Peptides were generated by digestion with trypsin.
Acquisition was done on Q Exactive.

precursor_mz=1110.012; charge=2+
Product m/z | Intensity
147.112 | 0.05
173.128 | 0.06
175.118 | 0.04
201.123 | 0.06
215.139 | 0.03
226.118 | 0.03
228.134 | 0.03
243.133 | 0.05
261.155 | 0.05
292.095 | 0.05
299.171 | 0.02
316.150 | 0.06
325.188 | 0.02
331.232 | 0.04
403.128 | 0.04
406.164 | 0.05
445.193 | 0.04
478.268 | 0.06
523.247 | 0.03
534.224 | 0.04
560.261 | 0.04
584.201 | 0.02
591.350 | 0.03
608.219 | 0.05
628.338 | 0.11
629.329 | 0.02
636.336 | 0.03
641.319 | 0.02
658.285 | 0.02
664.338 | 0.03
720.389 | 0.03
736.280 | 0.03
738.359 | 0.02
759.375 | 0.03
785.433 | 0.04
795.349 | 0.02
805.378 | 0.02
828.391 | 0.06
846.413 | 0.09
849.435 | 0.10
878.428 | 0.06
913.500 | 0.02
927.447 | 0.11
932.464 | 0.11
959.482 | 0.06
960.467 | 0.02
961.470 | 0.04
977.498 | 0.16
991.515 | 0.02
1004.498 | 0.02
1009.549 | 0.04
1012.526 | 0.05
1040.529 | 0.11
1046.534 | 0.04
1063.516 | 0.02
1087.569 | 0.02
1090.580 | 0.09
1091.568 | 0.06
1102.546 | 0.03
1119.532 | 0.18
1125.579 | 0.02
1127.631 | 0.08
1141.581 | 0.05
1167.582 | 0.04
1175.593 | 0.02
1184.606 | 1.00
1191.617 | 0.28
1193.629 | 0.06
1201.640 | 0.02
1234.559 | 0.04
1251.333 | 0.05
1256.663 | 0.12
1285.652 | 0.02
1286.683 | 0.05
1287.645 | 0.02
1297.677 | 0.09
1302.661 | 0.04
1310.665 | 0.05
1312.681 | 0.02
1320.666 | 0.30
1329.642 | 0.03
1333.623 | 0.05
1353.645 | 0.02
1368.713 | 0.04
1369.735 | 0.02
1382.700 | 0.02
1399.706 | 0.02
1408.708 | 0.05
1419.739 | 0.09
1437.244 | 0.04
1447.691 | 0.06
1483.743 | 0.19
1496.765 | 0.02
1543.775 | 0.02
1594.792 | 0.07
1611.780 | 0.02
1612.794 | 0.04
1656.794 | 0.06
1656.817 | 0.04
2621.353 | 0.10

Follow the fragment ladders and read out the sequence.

With m/z 1110.012 and charge 2+, the precursor has a neutral mass of 2218.009 Da.

y ions in order from the C-terminus, measured from water plus a proton (19.018):
y1 147.112: +128.094 = K
y3 331.232: +184.120 = a gap that may be A + L/I (this step gives no order)
y4 478.268: +147.036 = M(+15.99)
y5 591.350: +113.082 = L/I
y6 720.389: +129.039 = E
y7 849.435: +129.046 = E
y8 977.498: +128.063 = Q
y9 1090.580: +113.082 = L/I
y10 1191.617: +101.037 = T
y11 1320.666: +129.049 = E
y12 1483.743: +163.077 = Y
Delta (MH+ - last y): 735.27 = a stretch of undetermined residues

From the N-terminus, the b series, with one proton (1.007) as its origin:
b ion 316.150: +315.143 = a stretch of undetermined residues
b ion 445.193: +129.043 = E
b ion 608.219: +163.026 = M(+31.99)
b ion 736.280: +128.061 = Q

Reading, N- to C-terminus: {315.143}EM[Dioxidation]QYETLQEELM[Oxidation]{184.120}K (unresolved stretches are given as masses). I and L are not distinguished.

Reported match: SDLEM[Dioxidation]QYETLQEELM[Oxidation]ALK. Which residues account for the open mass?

SDL accounts for the 315.143 gap (calc. 315.143).
AL accounts for the 184.120 gap (calc. 184.121).
Its calculated mass is 2218.002 Da, and the precursor gives 2218.009.

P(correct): 0.90
Explained peaks: 147.11 y1, 331.23 y3, 478.27 y4, 591.35 y5, 720.39 y6, 849.44 y7, 977.50 y8, 1090.58 y9, 1191.62 y10, 1320.67 y11, 1483.74 y12, 1611.78 y13, 316.15 b3, 445.19 b4, 608.22 b5, 736.28 b6, 785.43 y7-CH4SO, 913.50 y8-CH4SO, 959.48 y8-H2O, 960.47 y8-NH3, 1127.63 y10-CH4SO, 1256.66 y11-CH4SO, 1302.66 y11-H2O, 1419.74 y12-CH4SO, 406.16 int. LEM[Dioxidation], 534.22 int. LEM[Dioxidation]Q, 584.20 int. EM[Dioxidation]QY, 1612.79 y13 M+1